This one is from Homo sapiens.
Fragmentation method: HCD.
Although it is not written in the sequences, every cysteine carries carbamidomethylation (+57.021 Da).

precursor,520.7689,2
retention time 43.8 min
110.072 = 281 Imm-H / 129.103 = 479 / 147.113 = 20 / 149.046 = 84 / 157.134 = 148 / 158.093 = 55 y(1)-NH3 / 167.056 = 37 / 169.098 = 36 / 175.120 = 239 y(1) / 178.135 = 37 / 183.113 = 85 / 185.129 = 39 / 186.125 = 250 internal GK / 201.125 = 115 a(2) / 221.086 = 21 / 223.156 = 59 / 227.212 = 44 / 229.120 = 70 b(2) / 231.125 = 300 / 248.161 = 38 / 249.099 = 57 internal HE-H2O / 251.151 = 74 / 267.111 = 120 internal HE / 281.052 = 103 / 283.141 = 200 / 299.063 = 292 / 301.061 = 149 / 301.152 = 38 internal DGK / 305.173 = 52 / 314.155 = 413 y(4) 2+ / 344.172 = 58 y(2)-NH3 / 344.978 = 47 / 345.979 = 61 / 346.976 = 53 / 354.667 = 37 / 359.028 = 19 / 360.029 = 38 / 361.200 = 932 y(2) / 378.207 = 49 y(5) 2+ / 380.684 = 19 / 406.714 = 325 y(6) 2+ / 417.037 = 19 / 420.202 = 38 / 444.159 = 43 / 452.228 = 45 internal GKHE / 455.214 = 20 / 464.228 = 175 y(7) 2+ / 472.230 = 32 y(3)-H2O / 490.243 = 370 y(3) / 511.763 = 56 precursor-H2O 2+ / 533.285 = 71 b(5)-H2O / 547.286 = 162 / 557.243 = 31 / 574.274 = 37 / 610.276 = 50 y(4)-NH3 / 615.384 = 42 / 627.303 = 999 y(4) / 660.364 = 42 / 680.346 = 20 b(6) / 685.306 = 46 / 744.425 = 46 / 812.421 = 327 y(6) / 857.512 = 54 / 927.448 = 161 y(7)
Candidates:
  IDGKHEWR, probability 99%
Modifications: none
Calculated monoisotopic mass: 1039.5199 Da
Error: +3.2 ppm
Intensity explained: 63%
Cleavages seen: 7 of 7
Protein: VIP36-like protein (LMAN2L, Q9H0V9)
Position in protein: 228-235
Measured neutral mass: 1039.523 Da